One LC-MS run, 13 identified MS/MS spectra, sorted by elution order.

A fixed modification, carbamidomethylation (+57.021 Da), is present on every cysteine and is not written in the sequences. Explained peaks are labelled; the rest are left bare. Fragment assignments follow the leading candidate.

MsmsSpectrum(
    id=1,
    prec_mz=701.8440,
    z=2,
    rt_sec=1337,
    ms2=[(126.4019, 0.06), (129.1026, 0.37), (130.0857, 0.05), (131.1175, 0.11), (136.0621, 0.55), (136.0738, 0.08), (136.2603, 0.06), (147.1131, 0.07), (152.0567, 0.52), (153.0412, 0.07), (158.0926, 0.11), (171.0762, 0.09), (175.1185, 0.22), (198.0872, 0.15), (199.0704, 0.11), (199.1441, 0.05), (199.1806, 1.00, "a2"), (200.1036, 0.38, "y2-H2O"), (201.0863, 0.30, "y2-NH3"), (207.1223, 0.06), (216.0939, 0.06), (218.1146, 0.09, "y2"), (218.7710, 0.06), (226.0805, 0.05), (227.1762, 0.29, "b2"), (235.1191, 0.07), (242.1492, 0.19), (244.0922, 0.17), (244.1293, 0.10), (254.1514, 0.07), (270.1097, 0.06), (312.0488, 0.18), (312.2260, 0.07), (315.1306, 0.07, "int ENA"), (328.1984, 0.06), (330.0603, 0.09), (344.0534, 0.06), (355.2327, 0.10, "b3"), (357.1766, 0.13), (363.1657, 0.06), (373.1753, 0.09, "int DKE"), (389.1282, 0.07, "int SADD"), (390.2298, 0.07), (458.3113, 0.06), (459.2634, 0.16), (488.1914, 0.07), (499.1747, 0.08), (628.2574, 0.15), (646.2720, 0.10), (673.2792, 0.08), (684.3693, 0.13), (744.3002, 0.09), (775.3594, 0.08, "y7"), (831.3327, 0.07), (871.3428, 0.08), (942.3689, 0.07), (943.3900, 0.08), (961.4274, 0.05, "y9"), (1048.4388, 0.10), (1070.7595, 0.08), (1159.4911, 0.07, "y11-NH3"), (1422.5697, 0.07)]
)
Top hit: LLQSADDKENAQA
Posterior probability: 90%
Other contenders: none

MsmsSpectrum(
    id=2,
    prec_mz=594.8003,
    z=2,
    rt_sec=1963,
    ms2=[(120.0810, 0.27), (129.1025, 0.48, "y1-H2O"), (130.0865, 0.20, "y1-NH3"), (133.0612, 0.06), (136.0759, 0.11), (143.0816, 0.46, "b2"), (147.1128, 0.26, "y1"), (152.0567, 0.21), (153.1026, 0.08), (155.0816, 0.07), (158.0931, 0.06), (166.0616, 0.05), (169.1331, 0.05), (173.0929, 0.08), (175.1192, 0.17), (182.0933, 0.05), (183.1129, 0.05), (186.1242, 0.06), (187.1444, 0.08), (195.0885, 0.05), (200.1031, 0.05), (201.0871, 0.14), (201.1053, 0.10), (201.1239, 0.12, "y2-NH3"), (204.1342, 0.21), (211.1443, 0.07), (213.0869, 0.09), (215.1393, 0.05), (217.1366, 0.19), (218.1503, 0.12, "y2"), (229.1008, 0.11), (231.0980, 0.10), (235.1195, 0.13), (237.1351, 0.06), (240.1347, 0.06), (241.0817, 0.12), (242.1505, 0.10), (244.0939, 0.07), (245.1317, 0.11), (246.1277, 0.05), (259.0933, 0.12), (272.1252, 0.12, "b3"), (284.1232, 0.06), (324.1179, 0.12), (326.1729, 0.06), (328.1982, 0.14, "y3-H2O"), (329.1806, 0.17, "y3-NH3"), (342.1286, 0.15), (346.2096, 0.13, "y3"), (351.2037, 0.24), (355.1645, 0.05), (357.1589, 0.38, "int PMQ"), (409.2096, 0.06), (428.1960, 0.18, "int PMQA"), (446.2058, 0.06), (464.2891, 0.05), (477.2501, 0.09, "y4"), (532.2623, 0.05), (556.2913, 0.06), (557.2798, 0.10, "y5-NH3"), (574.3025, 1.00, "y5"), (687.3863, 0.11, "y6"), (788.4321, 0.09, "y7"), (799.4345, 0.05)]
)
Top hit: AAEETIPMQAK
Posterior probability: 99%
Other contenders: none

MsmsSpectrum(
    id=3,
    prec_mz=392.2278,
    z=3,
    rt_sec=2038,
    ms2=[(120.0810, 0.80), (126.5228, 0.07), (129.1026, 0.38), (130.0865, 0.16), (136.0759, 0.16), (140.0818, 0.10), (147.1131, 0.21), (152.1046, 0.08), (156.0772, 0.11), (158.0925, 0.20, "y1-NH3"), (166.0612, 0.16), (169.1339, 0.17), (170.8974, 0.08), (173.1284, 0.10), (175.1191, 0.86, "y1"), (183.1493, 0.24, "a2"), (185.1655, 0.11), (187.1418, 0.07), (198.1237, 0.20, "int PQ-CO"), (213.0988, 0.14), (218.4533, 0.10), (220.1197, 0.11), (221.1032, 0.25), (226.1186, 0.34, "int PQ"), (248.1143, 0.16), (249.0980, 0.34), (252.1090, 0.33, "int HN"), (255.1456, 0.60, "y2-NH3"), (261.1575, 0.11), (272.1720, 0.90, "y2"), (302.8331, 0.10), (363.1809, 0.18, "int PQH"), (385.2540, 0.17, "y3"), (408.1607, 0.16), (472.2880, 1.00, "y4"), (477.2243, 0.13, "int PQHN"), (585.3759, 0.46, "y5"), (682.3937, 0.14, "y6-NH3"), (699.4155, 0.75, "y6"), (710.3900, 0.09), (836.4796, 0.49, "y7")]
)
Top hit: IPQHNLSIPR
Posterior probability: 99%
Other contenders: none

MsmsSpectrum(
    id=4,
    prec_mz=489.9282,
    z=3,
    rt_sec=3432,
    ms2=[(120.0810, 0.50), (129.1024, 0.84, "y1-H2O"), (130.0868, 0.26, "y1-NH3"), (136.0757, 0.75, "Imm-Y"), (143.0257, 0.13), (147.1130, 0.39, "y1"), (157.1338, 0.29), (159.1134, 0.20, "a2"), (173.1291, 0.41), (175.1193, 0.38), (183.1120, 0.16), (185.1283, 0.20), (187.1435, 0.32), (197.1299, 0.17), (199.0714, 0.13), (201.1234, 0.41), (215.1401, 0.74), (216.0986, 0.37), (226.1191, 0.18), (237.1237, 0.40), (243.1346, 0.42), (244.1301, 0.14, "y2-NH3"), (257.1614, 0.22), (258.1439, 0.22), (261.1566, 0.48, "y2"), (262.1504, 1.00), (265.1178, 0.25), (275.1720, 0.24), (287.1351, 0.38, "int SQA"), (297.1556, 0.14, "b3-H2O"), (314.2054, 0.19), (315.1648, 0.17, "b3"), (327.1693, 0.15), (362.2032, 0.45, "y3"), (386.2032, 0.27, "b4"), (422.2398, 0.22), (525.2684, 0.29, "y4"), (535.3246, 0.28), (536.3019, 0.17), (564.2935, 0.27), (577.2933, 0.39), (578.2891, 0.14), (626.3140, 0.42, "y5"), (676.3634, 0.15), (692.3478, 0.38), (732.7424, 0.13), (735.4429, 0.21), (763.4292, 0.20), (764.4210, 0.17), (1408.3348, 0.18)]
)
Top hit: VSQALETLTYTNK
Posterior probability: 99%
Other contenders: none
Probably co-isolated: RPFYQVVVTDSR [z=3] - y1 = 175.1193, y2 = 262.1504, b4 = 564.2935, y5 = 577.2933, y6 = 676.3634, b5 = 692.3478

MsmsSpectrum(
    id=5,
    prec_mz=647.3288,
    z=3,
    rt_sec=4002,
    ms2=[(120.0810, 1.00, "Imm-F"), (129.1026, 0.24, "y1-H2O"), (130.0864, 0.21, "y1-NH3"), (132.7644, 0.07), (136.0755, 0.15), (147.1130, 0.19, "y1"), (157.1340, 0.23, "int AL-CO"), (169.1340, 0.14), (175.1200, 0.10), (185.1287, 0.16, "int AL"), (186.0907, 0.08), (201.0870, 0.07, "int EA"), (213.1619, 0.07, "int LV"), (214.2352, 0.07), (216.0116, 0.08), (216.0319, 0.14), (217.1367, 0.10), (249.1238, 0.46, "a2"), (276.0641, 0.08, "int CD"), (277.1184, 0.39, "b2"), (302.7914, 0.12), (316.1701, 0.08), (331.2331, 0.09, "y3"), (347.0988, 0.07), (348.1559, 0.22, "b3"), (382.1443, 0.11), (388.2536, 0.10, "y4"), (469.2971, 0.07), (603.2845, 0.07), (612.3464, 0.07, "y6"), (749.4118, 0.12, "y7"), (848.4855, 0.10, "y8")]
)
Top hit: FEALATCDALVHSHGALK
Posterior probability: 90%
Other contenders: none

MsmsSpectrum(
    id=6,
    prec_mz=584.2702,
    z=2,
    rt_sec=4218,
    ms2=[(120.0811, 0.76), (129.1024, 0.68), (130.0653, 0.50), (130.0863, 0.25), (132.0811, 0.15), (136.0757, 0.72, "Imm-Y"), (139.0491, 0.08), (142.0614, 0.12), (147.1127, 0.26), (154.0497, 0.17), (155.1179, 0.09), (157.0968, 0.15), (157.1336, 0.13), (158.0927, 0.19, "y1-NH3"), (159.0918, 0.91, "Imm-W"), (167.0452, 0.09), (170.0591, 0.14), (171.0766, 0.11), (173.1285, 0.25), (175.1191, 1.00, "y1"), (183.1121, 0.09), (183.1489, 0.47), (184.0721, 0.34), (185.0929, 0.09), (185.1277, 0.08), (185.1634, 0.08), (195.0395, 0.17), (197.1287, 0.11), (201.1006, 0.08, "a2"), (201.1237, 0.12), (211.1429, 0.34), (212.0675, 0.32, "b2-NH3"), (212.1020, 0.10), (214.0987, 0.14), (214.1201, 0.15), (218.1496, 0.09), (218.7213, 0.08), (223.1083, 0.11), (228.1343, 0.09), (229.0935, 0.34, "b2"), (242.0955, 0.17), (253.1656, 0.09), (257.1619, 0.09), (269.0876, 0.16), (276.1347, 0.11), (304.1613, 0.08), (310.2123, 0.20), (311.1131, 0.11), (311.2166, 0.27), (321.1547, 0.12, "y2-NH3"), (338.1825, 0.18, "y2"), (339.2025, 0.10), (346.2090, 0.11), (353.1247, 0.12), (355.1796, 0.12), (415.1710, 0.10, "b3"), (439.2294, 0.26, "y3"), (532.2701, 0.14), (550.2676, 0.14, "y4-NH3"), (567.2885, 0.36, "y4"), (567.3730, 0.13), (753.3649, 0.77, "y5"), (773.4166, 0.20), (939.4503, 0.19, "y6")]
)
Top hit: NNWWQTYR
Posterior probability: 99%
Other contenders: none

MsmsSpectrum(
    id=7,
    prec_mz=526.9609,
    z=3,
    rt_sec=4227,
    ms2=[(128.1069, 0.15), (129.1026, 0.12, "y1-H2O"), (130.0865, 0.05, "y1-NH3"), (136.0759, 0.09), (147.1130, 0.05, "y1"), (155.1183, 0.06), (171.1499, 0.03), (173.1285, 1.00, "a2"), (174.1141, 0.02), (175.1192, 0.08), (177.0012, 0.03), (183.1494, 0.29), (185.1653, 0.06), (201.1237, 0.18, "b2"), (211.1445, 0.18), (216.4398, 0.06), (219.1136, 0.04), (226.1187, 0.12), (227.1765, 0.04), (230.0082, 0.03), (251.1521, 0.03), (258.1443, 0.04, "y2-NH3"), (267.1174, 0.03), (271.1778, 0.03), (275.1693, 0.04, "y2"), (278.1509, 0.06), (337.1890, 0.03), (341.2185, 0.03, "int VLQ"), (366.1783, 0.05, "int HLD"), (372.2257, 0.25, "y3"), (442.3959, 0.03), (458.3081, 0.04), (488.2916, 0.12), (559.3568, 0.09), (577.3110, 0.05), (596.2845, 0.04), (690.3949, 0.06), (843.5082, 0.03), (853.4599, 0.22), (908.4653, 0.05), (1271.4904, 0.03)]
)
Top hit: TVVLQAHLDMVPQK
Posterior probability: 90%
Other contenders: none

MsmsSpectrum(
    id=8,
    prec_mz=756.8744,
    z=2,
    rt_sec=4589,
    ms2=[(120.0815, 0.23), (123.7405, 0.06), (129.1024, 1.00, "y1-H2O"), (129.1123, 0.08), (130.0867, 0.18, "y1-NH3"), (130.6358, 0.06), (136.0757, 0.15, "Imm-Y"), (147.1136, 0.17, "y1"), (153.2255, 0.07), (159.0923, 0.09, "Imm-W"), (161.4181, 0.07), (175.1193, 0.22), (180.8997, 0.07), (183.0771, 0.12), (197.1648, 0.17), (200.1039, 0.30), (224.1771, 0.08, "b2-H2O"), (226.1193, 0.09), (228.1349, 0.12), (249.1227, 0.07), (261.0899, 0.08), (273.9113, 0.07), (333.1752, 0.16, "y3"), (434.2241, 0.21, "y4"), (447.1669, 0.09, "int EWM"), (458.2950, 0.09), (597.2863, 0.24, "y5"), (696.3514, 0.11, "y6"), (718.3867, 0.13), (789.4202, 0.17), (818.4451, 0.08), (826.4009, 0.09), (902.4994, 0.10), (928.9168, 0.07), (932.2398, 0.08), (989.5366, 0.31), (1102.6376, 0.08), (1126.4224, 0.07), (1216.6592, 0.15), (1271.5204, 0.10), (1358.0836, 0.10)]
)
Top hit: KIEWMEVYTGEK
Posterior probability: 90%
Other contenders: none

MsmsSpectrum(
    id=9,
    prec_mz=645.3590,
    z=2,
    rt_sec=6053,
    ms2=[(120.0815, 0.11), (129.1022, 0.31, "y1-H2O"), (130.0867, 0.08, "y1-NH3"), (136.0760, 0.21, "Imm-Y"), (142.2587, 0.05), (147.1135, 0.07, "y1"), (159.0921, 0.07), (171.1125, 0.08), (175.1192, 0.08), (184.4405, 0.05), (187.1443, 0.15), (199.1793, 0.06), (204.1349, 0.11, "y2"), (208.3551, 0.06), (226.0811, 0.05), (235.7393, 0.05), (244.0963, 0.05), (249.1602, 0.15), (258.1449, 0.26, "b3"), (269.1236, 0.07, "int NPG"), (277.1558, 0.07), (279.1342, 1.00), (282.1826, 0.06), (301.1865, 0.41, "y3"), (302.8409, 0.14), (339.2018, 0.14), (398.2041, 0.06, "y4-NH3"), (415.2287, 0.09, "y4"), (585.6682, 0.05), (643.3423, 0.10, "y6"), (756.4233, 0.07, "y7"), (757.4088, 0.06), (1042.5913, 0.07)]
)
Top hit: SGLLYLVENPGK
Posterior probability: 99%
Other contenders: none

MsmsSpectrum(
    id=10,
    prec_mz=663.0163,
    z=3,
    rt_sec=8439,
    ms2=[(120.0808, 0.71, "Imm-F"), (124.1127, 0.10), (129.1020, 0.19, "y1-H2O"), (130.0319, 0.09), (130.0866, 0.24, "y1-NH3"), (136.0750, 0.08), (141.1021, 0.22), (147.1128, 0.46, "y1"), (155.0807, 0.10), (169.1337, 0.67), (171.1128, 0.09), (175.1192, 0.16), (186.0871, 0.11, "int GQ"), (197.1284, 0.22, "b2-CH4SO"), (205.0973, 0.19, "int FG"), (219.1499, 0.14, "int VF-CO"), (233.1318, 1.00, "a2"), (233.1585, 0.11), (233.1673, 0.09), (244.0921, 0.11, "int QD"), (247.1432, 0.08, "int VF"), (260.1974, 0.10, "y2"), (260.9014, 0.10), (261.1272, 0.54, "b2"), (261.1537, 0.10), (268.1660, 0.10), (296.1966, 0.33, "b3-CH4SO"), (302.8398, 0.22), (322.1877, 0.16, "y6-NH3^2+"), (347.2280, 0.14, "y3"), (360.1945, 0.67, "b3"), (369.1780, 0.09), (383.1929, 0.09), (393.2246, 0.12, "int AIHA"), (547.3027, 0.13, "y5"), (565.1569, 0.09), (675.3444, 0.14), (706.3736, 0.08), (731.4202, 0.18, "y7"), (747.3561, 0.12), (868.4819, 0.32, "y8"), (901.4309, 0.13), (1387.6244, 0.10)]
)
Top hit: M(ox)LVFGQDQAIHALAESIK
Posterior probability: 90%
Other contenders: none

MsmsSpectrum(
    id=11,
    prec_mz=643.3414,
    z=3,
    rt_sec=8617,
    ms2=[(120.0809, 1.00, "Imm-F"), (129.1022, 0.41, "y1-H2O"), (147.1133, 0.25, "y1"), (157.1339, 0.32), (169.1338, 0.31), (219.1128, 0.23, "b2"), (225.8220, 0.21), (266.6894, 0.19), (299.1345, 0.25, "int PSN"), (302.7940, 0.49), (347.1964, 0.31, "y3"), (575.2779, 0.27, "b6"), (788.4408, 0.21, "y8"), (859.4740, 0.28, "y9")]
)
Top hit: FAGDALPSNPVASAVAIAEK
Posterior probability: 90%
Other contenders: none

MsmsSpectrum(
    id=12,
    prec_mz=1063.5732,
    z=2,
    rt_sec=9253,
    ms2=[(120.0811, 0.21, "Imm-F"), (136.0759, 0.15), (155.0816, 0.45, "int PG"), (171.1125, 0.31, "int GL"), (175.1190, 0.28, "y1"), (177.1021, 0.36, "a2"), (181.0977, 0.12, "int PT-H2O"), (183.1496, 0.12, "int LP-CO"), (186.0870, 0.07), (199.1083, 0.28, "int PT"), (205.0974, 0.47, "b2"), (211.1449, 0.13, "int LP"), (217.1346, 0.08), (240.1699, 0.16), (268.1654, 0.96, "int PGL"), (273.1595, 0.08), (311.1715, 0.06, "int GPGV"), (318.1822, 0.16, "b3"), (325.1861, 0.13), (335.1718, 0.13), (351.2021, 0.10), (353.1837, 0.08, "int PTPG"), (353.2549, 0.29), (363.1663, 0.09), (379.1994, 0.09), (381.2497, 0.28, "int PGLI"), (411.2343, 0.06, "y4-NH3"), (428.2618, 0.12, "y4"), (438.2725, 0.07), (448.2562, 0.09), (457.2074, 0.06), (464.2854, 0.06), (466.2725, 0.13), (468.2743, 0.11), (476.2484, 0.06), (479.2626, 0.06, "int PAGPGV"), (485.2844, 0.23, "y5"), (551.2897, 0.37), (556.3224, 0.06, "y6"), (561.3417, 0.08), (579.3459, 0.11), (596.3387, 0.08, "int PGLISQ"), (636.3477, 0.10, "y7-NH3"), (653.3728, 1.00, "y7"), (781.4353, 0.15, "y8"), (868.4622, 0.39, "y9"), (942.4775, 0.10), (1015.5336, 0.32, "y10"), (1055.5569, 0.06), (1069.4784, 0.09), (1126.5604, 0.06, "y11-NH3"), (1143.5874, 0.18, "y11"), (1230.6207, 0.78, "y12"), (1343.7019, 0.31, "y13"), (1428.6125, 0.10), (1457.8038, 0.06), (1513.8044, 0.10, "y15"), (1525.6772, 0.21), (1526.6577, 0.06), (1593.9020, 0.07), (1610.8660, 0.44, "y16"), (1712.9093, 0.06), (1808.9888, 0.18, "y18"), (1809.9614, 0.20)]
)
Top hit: GFLPTPGLISQFSQPAGPGVR
Posterior probability: 99%
Other contenders: none
Probably co-isolated: AAGYILSEHITSPLNVPPFDNSAMDGYGVR [z=3] - b4 = 363.1663, b5 = 476.2484, y5 = 551.2897, b10 = 1055.5569, y10 = 1069.4784, y13 = 1428.6125, y14 = 1525.6772

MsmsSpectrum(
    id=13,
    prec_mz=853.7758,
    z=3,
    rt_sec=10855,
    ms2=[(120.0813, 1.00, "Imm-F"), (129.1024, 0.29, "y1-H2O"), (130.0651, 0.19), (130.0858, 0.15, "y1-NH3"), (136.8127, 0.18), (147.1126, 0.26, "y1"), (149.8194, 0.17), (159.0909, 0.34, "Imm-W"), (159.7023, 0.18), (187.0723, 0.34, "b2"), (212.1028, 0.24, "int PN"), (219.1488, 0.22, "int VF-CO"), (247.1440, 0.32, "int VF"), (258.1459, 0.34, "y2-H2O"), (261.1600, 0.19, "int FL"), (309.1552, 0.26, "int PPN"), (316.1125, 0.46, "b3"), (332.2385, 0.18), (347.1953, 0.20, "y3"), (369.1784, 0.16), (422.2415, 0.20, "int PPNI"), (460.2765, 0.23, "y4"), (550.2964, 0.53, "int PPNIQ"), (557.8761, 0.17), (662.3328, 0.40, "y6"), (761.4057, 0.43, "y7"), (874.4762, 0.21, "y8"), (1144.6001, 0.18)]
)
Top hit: ADEVFLFQPPNIQWLVSDIAEK
Posterior probability: 90%
Other contenders: none

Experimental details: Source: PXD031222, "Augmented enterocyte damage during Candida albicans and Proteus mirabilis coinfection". Species in the dataset: Candida albicans and Proteus mirabilis HI4320. Sample details: strain: HI4320; medium: KBM cell culture medium; treatment: none (unconditioned medium); time: 5 h. Proteins were proteolysed with trypsin. Run on Q Exactive HF.